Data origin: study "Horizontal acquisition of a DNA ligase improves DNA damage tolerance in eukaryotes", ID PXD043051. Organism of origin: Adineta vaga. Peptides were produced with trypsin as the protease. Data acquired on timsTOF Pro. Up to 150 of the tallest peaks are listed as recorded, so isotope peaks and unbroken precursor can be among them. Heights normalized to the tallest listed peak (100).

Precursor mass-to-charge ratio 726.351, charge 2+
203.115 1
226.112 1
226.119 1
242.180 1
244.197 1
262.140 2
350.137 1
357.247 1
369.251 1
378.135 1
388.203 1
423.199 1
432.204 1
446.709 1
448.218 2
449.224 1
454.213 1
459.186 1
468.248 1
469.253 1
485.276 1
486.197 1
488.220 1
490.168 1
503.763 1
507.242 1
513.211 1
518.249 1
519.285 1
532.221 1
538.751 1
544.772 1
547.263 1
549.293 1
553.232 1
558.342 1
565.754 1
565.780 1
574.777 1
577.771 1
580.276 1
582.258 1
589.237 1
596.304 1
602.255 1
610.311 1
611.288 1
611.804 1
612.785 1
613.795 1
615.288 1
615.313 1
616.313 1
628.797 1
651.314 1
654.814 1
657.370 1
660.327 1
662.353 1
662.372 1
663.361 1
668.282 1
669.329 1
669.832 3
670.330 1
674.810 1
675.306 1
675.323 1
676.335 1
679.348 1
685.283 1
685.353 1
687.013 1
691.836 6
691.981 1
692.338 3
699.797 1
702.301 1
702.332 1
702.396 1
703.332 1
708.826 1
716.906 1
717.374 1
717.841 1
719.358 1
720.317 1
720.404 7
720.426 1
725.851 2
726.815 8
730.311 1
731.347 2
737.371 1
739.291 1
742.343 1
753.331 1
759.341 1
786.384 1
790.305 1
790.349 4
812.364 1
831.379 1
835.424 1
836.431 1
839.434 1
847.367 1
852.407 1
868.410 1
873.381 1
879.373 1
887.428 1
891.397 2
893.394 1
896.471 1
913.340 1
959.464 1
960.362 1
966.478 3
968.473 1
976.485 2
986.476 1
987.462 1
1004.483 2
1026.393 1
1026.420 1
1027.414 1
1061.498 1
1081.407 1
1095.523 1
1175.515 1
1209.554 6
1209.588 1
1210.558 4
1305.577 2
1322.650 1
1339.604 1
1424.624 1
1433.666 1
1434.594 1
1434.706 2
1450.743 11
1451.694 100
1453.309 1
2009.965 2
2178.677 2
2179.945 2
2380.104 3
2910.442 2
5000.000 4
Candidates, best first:
* RGDFAQDTLWDK, probability 90%
Modifications: none
Chemical formula: C64H94N18O21
Theoretical neutral mass: 1450.6841 Da
Share of listed intensity explained: 47%
Bonds covered: 8 of 11
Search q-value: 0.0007
Measured neutral mass: 1450.687 Da
Annotated peaks: precursor+ = 1451.694; b7+ = 790.349; y8+ = 976.485; b11+ = 1305.577; y2+ = 262.140; b9+ = 1004.483; y3+ = 448.218; b8+ = 891.397; precursor-NH3++ = 717.841; y5+ = 662.353; b6+ = 675.323; b5+ = 547.263; y3+ isotope = 449.224; b8-H2O+ = 873.381; y5+ isotope = 663.361; y7-H2O+ = 887.428; b9-H2O+ = 986.476; b9-NH3+ = 987.462